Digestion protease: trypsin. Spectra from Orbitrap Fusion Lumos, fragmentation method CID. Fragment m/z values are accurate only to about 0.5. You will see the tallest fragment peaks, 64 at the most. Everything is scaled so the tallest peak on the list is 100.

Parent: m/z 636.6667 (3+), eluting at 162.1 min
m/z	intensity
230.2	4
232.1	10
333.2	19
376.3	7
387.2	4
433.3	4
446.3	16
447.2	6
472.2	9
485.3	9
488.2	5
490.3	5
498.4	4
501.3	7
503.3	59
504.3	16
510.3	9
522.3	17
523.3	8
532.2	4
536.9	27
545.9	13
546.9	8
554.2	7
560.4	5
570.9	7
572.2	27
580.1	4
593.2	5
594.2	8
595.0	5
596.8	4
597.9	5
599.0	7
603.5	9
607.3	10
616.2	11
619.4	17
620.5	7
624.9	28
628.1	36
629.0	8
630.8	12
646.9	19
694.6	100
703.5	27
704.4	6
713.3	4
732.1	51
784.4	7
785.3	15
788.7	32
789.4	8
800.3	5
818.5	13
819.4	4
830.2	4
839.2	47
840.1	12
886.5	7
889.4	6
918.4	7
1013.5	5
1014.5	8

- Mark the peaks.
  232.1 -> y2 | 333.2 -> y3 | 446.3 -> y4 | 503.3 -> y5 | 616.2 -> y6 | 818.5 -> y8 | 889.4 -> y9 | 560.4 -> y11 2+ | 522.3 -> b2 | 789.4 -> b5 | 918.4 -> b6 | 510.3 -> b7 2+ | 545.9 -> b8 2+ | 603.5 -> b9 2+ | 646.9 -> b10 2+ | 732.1 -> b12 2+ | 788.7 -> b13 2+ | 839.2 -> b14 2+ | 485.3 -> y5-H2O | 536.9 -> b8-H2O 2+ | 607.3 -> a3 | 703.5 -> y7 or b11 2+ | 630.8 -> prec-H2O 3+ | 447.2 -> y4 13C | 819.4 -> y8 13C

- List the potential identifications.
  (tmt)-EYLPGETADSLGLTGR, 0.99

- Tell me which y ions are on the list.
  y2, y3, y4, y5, y6, y8, y9 and y11.

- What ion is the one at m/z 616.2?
  Ion: y6. m/z: 616.2. Corresponds to the last 6 residues (LGLTGR), charge 1+.

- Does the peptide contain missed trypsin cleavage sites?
  No, none.